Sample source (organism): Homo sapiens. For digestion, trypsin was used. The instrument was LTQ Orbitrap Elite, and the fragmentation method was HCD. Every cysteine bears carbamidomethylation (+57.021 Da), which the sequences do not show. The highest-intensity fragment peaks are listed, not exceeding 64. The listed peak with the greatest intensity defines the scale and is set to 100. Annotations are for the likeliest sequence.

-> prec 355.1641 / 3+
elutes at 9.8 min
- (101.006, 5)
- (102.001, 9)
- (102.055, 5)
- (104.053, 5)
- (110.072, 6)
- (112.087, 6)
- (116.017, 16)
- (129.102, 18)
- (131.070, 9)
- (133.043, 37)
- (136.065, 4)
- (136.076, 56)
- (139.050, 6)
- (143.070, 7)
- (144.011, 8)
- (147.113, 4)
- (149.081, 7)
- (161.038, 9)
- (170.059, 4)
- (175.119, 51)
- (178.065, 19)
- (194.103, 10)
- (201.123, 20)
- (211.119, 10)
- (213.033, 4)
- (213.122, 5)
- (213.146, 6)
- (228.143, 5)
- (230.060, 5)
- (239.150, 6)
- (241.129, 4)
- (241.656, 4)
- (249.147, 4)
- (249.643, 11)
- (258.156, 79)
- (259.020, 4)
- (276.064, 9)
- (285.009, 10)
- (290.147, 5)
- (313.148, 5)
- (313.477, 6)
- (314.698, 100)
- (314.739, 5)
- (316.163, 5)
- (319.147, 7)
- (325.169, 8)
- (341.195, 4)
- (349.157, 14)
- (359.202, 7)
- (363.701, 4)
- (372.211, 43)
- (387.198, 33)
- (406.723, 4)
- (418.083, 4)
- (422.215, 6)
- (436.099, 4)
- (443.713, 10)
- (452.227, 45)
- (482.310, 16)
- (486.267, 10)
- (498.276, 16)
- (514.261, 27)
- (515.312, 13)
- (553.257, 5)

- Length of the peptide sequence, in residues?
  Length: 8 residues.

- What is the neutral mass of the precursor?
  Take the m/z, subtract 1.00728, multiply what remains by 3, and you get 1062.470 Da.

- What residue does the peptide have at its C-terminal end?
  Residue: arginine (R).

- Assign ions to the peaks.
  175.119 → y1 +R
258.156 → y4++ +PSR
314.698 → y5++ +I
372.211 → y6++ +D
452.227 → y7++ +C
436.099 → b3 +CCD
498.276 → y4-NH3
249.643 → y4-NH3++
363.701 → y6-NH3++
443.713 → y7-NH3++
418.083 → b3-H2O
133.043 → a1
349.157 → parent-H2O+++
276.064 → int(CD)
341.195 → int(PSR)
112.087 → Imm-R-NH3

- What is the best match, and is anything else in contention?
  1. CCDIPSRR - firm, 99%

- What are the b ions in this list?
  b3.

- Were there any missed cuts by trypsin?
  1 left uncut: after R7.

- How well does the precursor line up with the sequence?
  Calculated m/z: 355.1639; error: +0.6 ppm.

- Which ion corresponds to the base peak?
  You are looking at y5++ at m/z 314.698, which corresponds to the last 5 residues (IPSRR), charge 2+.